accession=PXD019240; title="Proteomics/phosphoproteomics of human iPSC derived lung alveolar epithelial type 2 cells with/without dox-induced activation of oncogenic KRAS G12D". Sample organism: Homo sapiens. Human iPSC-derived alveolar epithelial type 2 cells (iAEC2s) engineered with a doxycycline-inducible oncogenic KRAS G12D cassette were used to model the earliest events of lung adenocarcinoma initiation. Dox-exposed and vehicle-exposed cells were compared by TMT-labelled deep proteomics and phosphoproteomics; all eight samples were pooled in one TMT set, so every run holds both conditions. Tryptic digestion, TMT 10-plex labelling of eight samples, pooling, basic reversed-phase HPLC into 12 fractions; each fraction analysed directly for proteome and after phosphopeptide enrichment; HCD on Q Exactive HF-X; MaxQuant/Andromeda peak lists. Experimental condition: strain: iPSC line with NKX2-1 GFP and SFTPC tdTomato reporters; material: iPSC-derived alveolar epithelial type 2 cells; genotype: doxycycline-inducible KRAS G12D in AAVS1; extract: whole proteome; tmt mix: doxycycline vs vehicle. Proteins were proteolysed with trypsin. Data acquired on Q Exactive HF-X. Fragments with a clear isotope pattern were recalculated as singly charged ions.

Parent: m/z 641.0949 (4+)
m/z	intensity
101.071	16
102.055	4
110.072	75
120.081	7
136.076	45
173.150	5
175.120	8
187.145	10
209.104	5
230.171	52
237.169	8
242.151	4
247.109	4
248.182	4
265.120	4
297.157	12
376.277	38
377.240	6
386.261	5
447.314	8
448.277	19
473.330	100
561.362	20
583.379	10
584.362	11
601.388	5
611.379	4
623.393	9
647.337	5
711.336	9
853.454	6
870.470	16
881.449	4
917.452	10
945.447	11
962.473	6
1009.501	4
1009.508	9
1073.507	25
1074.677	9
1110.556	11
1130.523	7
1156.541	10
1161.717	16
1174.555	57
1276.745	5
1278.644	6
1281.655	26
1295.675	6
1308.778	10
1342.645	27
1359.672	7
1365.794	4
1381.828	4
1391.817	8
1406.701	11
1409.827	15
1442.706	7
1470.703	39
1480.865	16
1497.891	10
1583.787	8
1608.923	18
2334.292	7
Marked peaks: 376.277 y1; 473.330 y2; 237.169 y2 2+; 601.388 y3; 711.336 b4; 945.447 b6; 1073.507 b7; 1174.555 b8; 1342.645 b10; 1470.703 b11; 1583.787 b12; 583.379 y3-H2O; 584.362 y3-NH3; 647.337 b4-CH4SO; 881.449 b6-CH4SO; 1009.508 b7-CH4SO; 1110.556 b8-CH4SO; 1156.541 b8-H2O; 1278.644 b10-CH4SO; 1406.701 b11-CH4SO; 917.452 a6; 1442.706 a11; 242.151 internal-QL; 247.109 internal-YT-H2O; 265.120 internal-YT; 297.157 internal-PAQ; 101.071 imm. Q; 110.072 imm. H; 136.076 imm. Y; 230.171 intact tag
Peptide: [TMT6plex]-YGM[Oxidation]NPHQTPAQLYTLQPK[TMT6plex], 99%
Mods: a TMT 6/10/11-plex tag on the N-terminus, oxidation on M3 and a TMT 6/10/11-plex tag on K18 | Chemical formula: C110[13C]8H183N27[15N]2O32S | Precursor error: -0.3 ppm | Matched intensity: 67% | Backbone bonds with an ion: 10 of 17 | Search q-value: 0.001 | Organism: Homo sapiens | Order not fixed by the main ion series: Y1-N4, P5-H6, P9-A10, Y13-L15